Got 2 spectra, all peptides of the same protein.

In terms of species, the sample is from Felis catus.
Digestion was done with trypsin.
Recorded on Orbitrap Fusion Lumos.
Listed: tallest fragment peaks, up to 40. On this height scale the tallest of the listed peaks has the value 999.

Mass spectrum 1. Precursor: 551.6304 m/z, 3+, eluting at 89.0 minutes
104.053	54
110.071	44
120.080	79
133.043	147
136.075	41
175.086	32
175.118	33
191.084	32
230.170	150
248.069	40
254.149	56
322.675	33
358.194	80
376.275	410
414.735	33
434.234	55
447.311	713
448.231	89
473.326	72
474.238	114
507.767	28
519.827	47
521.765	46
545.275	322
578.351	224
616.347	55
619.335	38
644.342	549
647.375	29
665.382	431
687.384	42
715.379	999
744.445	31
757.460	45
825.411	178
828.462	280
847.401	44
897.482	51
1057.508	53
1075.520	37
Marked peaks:
ion	m/z
M immonium	104.053
C(cam) immonium	133.043
tag ion	230.170
C(cam)S internal	248.069
y1	376.275
y2	447.311
b2	474.238
b3	545.275
y3	578.351
a4	616.347
b4	644.342
y4-H2O	647.375
y4	665.382
a5	687.384
b5	715.379
y5	825.411
b6	828.462
b8-H2O	1057.508
b8	1075.520
First choice: (tmt)-EDAVALC(cam)SMAK(tmt)
Probability correct: 99%

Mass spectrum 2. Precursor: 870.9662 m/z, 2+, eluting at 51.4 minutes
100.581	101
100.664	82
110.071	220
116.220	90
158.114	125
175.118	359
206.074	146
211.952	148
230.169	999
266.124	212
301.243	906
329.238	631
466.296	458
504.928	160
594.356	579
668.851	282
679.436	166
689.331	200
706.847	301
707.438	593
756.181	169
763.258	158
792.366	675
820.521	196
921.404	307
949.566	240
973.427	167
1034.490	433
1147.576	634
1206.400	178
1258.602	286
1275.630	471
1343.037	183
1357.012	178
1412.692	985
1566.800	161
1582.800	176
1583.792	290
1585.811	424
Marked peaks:
ion	m/z
H immonium	110.071
y1	175.118
tag ion	230.169
HQ internal	266.124
a1	301.243
b1	329.238
b2	466.296
b3	594.356
b10++	668.851
y12++	706.847
b4	707.438
y7	792.366
b5	820.521
y8	921.404
b6	949.566
y9	1034.490
y10	1147.576
y11-NH3	1258.602
y11	1275.630
y12	1412.692
b12	1566.800
First choice: (tmt)-VHQILEGSNEVMR
Probability correct: 99%

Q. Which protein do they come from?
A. Acyl-CoA dehydrogenase family member 8 (ACAD8, A0ABI7XAX1).

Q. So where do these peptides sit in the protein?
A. EDAVALCSMAK (345-355), VHQILEGSNEVMR (393-405).

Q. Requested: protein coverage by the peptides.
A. Of the 415 residues in the protein, the peptides cover 24, or 6%.